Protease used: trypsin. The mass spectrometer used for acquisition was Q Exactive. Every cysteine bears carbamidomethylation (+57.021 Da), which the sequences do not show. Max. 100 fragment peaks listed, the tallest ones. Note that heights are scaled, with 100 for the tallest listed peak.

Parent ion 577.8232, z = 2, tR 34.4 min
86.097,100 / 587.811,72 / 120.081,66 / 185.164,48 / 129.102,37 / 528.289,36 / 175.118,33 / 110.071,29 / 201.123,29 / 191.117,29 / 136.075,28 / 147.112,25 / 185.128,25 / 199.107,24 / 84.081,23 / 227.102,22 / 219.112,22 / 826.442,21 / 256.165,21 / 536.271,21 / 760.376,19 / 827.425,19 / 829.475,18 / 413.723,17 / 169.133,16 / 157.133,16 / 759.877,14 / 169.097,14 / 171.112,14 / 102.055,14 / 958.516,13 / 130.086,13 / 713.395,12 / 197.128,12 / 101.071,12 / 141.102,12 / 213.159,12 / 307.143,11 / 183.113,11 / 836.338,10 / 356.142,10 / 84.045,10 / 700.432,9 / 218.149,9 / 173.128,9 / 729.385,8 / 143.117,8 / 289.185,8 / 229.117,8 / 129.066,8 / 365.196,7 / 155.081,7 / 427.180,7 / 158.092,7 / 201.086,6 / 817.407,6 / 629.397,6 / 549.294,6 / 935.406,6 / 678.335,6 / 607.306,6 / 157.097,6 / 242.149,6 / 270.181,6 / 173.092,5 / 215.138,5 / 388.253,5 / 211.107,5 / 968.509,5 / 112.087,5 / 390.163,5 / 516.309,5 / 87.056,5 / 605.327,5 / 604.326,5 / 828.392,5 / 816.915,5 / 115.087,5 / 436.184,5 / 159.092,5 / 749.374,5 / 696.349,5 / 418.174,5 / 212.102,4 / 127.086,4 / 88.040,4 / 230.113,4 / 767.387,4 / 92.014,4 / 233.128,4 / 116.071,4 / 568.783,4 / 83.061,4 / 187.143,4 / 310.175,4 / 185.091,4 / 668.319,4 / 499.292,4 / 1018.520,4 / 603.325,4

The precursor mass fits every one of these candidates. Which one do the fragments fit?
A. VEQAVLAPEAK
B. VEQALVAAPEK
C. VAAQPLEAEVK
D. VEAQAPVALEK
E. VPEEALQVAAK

E fits best. b and y ions with a match: 4 for A, 3 for B, 4 for C, 3 for D and 12 for E.

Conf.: confident, 99%
Peak assignments:
m/z 86.10: L/I immonium
m/z 129.10: y1-H2O
m/z 528.29: y10(2+)
m/z 201.12: y2-NH3
m/z 147.11: y1
m/z 84.08: K-NH3 immonium
m/z 829.48: y8
m/z 169.13: a2
m/z 102.06: E immonium
m/z 958.52: y9
m/z 130.09: y1-NH3
m/z 197.13: b2
m/z 101.07: Q immonium
m/z 356.14: int(PEE)
m/z 84.05: E-H2O immonium
m/z 700.43: y7
m/z 218.15: y2
m/z 289.19: y3
m/z 427.18: int(PEEA)
m/z 629.40: y6
m/z 242.15: int(VAA)
m/z 388.25: y4
m/z 516.31: y5
m/z 749.37: b7-H2O
m/z 767.39: b7
m/z 668.32: int(PEEALQ)